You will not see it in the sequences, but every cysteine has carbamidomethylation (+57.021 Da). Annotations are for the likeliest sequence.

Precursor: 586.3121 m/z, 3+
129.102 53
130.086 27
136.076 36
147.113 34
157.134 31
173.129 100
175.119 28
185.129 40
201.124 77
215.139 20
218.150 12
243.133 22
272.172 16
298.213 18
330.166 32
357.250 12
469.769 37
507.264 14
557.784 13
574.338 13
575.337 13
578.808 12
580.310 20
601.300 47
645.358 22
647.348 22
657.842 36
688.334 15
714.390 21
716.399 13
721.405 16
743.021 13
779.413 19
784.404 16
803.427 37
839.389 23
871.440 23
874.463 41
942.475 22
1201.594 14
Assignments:
| m/z | ion |
|---|---|
| 175.119 | y1 |
| 647.348 | y6 |
| 784.404 | y7 |
| 871.440 | y8 |
| 942.475 | y9 |
| 507.264 | y10^2+ |
| 557.784 | y11^2+ |
| 1201.594 | y12 |
| 601.300 | y12^2+ |
| 657.842 | y13^2+ |
| 714.390 | y14^2+ |
| 201.124 | b2 |
| 330.166 | b3 |
| 173.129 | a2 |
| 580.310 | prec-H2O^3+ |
| 215.139 | internal LE-CO |
| 243.133 | internal LE |
Plausible peptides:
1) SLEIISTAASHSNSAIR (0.99)
PTMs: none; Monoisotopic mass: 1755.9115 Da; Bonds covered: 11 of 16; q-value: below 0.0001; Neutral mass: 1755.914 Da
Probable co-eluting peptide: ALIASAGADALAK, charge 2, m/z 586.34; its peaks: y1 147.113, b2 185.129, y2 218.150, b3 298.213, y7 645.358, y8 716.399, y9 803.427, y10 874.463

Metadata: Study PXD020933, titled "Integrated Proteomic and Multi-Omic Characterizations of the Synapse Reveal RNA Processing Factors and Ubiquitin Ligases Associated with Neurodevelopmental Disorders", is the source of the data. The study's record names Homo sapiens and Mus musculus. The sample: strain: hiPSC-derived induced neurons; material: induced neurons; time: 3 weeks; extract: postsynaptic density fraction. The sample was digested using trypsin. These are HCD spectra acquired on Q Exactive.